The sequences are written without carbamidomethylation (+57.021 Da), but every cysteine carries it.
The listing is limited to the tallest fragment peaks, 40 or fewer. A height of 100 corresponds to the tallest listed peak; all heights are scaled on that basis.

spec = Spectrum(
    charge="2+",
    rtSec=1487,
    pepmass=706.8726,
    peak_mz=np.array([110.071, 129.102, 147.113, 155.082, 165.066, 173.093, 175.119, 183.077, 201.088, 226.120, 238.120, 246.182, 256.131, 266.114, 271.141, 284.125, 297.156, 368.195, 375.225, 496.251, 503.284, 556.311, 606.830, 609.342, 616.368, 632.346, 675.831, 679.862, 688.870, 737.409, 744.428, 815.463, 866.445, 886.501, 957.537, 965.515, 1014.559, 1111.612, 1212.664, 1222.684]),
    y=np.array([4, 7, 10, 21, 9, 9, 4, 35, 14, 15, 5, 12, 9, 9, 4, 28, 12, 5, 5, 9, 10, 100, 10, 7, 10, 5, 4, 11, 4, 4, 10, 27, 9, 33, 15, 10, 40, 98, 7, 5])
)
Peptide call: [Acetyl]-ASTPGAAAQIQEVK - 0.99
PTMs: acetylation on the N-terminus; Formula: C60H101N17O22; Calculated monoisotopic mass: 1411.7307 Da; Error: -0.0 ppm; Bond coverage: 12 of 13; From protein: Band 3 anion transport protein (SLC4A1, P02730); Residues: 744-757; Species: Homo sapiens
Fragment assignments: y1-18 129.102, y1 147.113, internal PG 155.082, a2 173.093, b2-18 183.077, b2 201.088, internal PGA 226.120, internal TPG-18 238.120, y2 246.182, internal TPG 256.131, internal AAQ 271.141, b3-18 284.125, internal PGAA 297.156, internal PGAAA 368.195, y3 375.225, internal PGAAAQ 496.251, y4 503.284, y11^2+ 556.311, y12^2+ 606.830, y5 616.368, y6 744.428, y7 815.463, y8 886.501, y9 957.537, y10 1014.559, y11 1111.612, y12 1212.664

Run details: organism=Homo sapiens. Enzyme: trypsin. Peptides were fragmented with HCD.